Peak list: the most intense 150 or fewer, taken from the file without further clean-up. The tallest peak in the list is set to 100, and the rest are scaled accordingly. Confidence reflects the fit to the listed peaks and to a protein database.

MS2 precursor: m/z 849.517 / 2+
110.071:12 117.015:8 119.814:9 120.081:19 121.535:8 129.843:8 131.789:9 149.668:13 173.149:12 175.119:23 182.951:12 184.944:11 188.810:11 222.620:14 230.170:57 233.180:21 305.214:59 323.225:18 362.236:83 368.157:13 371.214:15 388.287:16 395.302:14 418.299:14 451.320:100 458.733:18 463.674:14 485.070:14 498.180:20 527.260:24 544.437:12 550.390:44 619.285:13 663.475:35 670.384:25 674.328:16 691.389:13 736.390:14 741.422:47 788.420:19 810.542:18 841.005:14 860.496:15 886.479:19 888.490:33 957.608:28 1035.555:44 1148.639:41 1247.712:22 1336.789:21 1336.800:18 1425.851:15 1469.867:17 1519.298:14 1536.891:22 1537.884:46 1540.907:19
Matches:
#1 (+304.21)-GPPNAFFLVK(+304.21)	almost certain
Chemical formula: C70[13C]14H130N14[15N]4O18; Monoisotopic mass: 1697.0162 Da; Intensity explained: 52%; Residues whose order the peaks leave open: P2-N4
Marked peaks: 451.320 (y_1), 362.236 (b_1), 305.214 (cleaved tag), 741.422 (b_5), 1035.555 (b_7), 550.390 (y_2), 1148.639 (b_8), 663.475 (y_3), 888.490 (b_6), 957.608 (y_5), 670.384 (b_4), 527.260 (int(PPNAF)), 1247.712 (b_9), 120.081 (imm(F)), 810.542 (y_4), 1336.800 (y_9), 674.328 (int(PPNAFF)), 860.496 (a_6), 841.005 (precursor-NH3++)

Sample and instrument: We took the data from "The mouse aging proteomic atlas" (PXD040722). The sample was sourced from Mus musculus. Experimental condition: strain: C57BL/6J; genotype: wild type; mixed in run: ages 6, 15, 24 and 30 months. Digestion: trypsin. The experiment used Orbitrap Fusion Lumos as its mass spectrometer.